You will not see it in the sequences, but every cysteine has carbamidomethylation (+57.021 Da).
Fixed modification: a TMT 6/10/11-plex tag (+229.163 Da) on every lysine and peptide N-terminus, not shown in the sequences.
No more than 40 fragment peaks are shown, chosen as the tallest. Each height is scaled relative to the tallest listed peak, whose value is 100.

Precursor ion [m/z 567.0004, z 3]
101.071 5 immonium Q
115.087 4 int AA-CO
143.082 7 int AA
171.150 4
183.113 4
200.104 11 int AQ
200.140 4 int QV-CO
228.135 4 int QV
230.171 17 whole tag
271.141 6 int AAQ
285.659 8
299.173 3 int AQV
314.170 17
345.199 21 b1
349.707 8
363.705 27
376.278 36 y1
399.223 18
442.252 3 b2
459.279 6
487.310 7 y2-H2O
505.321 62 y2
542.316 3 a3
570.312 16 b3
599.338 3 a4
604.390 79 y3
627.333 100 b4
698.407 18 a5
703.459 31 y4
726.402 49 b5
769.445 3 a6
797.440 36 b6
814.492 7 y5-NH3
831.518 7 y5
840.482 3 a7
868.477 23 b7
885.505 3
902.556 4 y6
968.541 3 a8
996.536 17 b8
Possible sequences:
1. DPQGVAAQVVEK: 99%
Modified residues: only the fixed ones | Molecular formula: C69[13C]8H129N17[15N]2O23 | Calculated monoisotopic mass: 1697.9718 Da | Mass error: +4.5 ppm | Intensity explained: 86% | Bonds covered: 11 of 11 | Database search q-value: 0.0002 | Source protein: Electron transfer flavoprotein small subunit (Dhaf_2776, B8FX81) | Precursor neutral mass: 1697.979 Da | Stretches of unproven order: none

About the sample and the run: Sample: Desulfitobacterium hafniense DCB-2. Conditions of this sample: strain: DCB-2; material: cells; extract: OFF-Gel peptide fraction; fraction: 02. Cleaved with trypsin. The fragmentation method was HCD, and the measurements were made on Orbitrap Fusion Lumos.